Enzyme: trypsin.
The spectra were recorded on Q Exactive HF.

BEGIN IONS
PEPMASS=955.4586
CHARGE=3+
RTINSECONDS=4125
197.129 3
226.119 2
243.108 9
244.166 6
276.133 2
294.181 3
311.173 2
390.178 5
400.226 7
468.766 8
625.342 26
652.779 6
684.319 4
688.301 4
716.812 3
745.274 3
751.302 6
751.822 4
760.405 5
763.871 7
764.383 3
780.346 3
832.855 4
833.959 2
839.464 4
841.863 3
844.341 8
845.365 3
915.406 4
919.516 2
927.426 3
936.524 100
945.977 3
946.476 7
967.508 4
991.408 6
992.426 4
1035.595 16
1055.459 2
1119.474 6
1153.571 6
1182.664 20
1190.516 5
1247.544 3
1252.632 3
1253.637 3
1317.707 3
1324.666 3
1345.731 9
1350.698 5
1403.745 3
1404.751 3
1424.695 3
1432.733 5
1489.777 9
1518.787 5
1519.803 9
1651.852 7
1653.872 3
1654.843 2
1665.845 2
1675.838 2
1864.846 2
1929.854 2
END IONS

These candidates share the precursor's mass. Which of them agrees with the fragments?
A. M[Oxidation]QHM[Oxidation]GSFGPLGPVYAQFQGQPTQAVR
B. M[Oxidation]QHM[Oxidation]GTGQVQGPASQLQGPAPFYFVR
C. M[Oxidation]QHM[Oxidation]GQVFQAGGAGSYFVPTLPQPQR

Best fit: C
Tally of matched b and y ions: 1 for A, 0 for B and 21 for C.

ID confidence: 99%
Explained peaks: y8 (936.52), y5 (625.34), y10 (1182.66), y9 (1035.60), y13 (1489.78), y11 (1345.73), int(GGAG) (243.11), y8^2+ (468.77), b7 (844.34), y3 (400.23), b8 (991.41), b9 (1119.47), b12^2+ (652.78), b10 (1190.52), y12 (1432.73), b13^2+ (688.30), b15-NH3^2+ (751.82), b17^2+ (915.41), b16-H2O^2+ (832.86), y7 (839.46), b14^2+ (716.81), b6 (745.27), b16^2+ (841.86), b7-CH4SO (780.35), b11 (1247.54), int(VP) (197.13), int(PQ) (226.12), b20-NH3^2+ (1055.46), b18-CH4SO (1864.85), int(FQ) (276.13), y8-NH3 (919.52)